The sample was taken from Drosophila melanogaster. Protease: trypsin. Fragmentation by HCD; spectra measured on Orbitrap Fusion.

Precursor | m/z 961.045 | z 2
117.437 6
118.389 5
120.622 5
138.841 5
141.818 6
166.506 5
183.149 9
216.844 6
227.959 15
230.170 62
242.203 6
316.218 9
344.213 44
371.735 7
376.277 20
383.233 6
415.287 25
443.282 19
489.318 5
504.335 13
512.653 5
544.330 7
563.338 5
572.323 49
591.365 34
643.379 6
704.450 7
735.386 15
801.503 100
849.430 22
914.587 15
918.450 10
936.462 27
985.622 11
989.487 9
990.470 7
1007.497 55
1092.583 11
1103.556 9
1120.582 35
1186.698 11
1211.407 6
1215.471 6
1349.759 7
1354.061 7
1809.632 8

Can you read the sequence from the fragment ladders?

The precursor m/z of 961.045 at charge 2+ translates to a neutral mass of 1920.075 Da.

y ions in order from the C-terminus, measured from water plus a proton (19.018):
y1 376.277: +357.259 = K(+229.16)
y2 504.335: +128.058 = Q
y3 591.365: +87.030 = S
y4 704.450: +113.085 = L/I
y5 801.503: +97.053 = P
y6 914.587: +113.084 = L/I
y7 985.622: +71.035 = A
y9 1186.698: +201.076 = possibly N + S (order not shown)
y10 1349.759: +163.061 = Y
Final y -> MH+: 571.32 = possibly R + W, after taking off the terminal +229.16 (order not shown)

In the b series, reading runs from the N-terminus and begins at a proton (1.007):
b1 344.213: +343.206 = N with the terminal +229.16
b2 443.282: +99.069 = V
b3 572.323: +129.041 = E
b4 735.386: +163.063 = Y
b5 849.430: +114.044 = N
b6 936.462: +87.032 = S
b7 1007.497: +71.035 = A
b8 1120.582: +113.085 = L/I

Result: [TMT6plex]-NVEYNSALPISQK[TMT6plex], 1920.072 Da (calculated). The mass differences alone cannot distinguish L from I.

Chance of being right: 99%
Ion assignments: y1 +K[TMT6plex] at 376.277; y2 +Q at 504.335; y3 +S at 591.365; y4 +I at 704.450; y5 +P at 801.503; y6 +L at 914.587; y7 +A at 985.622; y9 +NS at 1186.698; y10 +Y at 1349.759; b1 +[TMT6plex]-N at 344.213; b2 +V at 443.282; b3 +E at 572.323; b4 +Y at 735.386; b5 +N at 849.430; b6 +S at 936.462; b7 +A at 1007.497; b8 +L at 1120.582; b6-H2O at 918.450; b7-H2O at 989.487; b7-NH3 at 990.470; b8-NH3 at 1103.556; a1 at 316.218; a2 at 415.287; a3 at 544.330; a8 at 1092.583; cleaved tag at 230.170